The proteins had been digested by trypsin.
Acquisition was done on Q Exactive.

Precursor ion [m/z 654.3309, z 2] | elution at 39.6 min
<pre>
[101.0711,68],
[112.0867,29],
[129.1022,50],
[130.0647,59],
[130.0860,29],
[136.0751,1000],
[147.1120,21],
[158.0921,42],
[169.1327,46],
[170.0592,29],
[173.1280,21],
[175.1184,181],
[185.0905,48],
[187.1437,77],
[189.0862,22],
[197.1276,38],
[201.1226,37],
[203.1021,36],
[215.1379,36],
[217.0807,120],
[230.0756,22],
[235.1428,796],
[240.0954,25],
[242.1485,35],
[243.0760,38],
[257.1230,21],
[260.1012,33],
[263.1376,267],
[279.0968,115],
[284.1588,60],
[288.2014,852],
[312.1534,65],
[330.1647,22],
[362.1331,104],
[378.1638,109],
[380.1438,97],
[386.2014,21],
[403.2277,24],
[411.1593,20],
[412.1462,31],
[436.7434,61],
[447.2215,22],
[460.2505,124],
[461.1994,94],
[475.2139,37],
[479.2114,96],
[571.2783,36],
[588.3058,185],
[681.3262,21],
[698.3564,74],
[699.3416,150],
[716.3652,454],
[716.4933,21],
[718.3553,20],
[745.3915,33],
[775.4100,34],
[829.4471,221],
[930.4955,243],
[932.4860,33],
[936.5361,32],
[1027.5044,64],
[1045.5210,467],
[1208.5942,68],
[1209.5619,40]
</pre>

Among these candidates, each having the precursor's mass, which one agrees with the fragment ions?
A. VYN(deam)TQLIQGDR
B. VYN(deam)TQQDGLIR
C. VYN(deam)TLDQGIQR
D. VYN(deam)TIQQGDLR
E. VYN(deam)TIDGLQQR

(D)
Matched b and y ions: 9 for A, 9 for B, 9 for C, 13 for D and 9 for E.

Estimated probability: 99%
Interpreted peaks: immonium Y at 136.08 | y2 at 288.20 | a2 at 235.14 | y9 at 1045.52 | y6 at 716.37 | b2 at 263.14 | y8 at 930.50 | y7 at 829.45 | y5 at 588.31 | y1 at 175.12 | y6-NH3 at 699.34 | y4 at 460.25 | internal N(deam)T at 217.08 | internal YN(deam) at 279.10 | b3 at 378.16 | internal YN(deam)T-H2O at 362.13 | internal YN(deam)T at 380.14 | b4 at 479.21 | b4-H2O at 461.20 | internal TI-CO at 187.14 | y6-H2O at 698.36 | immonium Q at 101.07 | y10 at 1208.59 | internal N(deam)TI-H2O at 312.15 | y9-H2O at 1027.50 | y1-NH3 at 158.09 | internal TI-H2O at 197.13 | y5-NH3 at 571.28 | internal TI at 215.14 | internal IQ at 242.15 | immonium R-NH3 at 112.09 | y3 at 403.23 | internal N(deam)T-CO at 189.09 | internal N(deam)TI at 330.16 | internal QQ at 257.12 | y3-NH3 at 386.20